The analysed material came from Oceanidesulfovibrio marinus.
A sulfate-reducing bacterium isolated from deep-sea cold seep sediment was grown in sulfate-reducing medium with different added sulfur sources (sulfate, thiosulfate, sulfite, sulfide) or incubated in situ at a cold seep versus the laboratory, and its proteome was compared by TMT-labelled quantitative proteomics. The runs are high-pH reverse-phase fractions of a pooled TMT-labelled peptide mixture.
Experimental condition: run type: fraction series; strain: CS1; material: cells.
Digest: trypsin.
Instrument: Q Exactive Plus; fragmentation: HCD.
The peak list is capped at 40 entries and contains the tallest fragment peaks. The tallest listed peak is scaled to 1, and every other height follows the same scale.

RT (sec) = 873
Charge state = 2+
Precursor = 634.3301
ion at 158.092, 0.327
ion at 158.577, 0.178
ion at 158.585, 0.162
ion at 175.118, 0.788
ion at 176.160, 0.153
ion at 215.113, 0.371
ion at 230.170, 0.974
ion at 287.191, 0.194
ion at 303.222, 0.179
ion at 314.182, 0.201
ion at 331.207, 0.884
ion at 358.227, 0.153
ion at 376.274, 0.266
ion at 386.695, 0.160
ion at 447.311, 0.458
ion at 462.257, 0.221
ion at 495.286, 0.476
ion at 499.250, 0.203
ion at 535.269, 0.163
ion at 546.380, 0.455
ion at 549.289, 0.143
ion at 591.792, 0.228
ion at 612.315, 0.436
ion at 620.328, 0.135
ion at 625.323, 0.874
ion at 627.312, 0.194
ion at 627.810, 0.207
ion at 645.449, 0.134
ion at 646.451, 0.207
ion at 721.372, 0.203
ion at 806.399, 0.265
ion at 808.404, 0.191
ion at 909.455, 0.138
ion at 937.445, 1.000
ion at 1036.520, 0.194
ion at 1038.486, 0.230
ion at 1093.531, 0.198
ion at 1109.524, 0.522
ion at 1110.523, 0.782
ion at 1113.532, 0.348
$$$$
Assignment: (tmt)-TMSATSEVGR (confidence 99%)
Modifications: a TMT 6/10/11-plex tag on the N-terminus
Formula: C48[13C]4H91N14[15N]O19S
Calculated monoisotopic mass: 1266.6441 Da
Error: +1.2 ppm
Intensity explained: 54%
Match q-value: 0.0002
Residues the ladder does not order: T1-M2
Fragment assignments: y(1) = 175.118 | y(3) = 331.207 | y(8) = 806.399 | b(2) = 462.257 | b(3) = 549.289 | b(4) = 620.328 | b(5) = 721.372 | b(6) = 808.404 | b(7) = 937.445 | b(8) = 1036.520 | b(9) = 1093.531 | y(1)-NH3 = 158.092 | y(2)-NH3 = 215.113 | y(3)-NH3 = 314.182 | a(1) = 303.222 | a(7) = 909.455 | p-H2O²⁺ = 625.323 | tag ion = 230.170